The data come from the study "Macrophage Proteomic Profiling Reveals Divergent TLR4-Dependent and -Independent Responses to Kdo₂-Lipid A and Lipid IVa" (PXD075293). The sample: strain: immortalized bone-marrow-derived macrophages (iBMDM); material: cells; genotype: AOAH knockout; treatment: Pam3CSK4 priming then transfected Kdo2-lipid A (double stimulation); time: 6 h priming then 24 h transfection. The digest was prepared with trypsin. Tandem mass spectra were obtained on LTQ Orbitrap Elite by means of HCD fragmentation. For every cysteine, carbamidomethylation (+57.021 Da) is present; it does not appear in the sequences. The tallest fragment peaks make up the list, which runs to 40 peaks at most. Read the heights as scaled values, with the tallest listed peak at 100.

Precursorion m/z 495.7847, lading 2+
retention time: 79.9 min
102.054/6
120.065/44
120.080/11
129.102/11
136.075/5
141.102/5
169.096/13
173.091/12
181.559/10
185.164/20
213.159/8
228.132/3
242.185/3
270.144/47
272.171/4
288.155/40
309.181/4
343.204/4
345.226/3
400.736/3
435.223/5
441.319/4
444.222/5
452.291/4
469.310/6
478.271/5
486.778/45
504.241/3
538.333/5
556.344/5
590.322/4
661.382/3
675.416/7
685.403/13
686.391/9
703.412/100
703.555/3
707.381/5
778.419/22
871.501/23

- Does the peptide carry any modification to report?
  No, nothing to report.

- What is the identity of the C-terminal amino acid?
  The residue is threonine (T).

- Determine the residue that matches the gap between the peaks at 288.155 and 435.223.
  With a residue mass of 147.068, phenylalanine (F) matches the gap of 147.068.

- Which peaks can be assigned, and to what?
  102.054 y1-18; 120.065 y1; 120.080 F immonium; 141.102 int PA-28; 169.096 int PA; 173.091 y2-18; 228.132 int LN; 242.185 b2; 270.144 y3-18; 288.155 y3; 343.204 b6-18^2+; 400.736 b7^2+; 435.223 y4; 441.319 a4; 469.310 b4; 486.778 parent-18^2+; 504.241 y5-18; 538.333 b5-18; 556.344 b5; 675.416 a6; 685.403 b6-18; 686.391 b6-17; 703.412 b6; 871.501 b8

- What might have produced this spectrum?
  KLNISFPAT, probability 99%

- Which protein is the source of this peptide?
  Small ribosomal subunit protein eS6 (Rps6, P62754), residues 2 to 10.

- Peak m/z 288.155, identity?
  The annotation at m/z 288.155 is y3, which stands for the last 3 residues (PAT), charge 1+.

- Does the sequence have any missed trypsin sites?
  1 found, after K1.

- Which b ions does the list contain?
  b2, b4, b5, b6, b7 and b8.